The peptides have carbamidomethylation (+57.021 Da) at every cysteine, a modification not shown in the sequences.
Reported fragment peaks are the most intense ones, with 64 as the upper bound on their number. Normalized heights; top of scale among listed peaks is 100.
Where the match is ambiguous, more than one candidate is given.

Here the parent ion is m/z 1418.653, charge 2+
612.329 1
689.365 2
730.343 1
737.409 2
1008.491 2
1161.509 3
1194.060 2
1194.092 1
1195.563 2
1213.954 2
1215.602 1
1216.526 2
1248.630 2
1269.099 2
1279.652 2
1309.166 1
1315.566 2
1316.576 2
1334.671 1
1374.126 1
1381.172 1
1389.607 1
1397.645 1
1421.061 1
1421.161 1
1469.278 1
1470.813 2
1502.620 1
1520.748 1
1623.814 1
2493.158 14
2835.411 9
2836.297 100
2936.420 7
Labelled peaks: y11 1316.58 | y13 +DA 1502.62 | y23 2493.16 | b10 1008.49 | b13 +QVV 1334.67 | b15 +DA 1520.75 | parent 2836.30
Best hit: DDLPPGLGGWQVVDATPQETSDGYYR
Reliability: 60%
Alternatives: nothing close
Precursor neutral mass: 2835.291 Da

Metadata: The protease used was trypsin. Spectra from timsTOF Pro.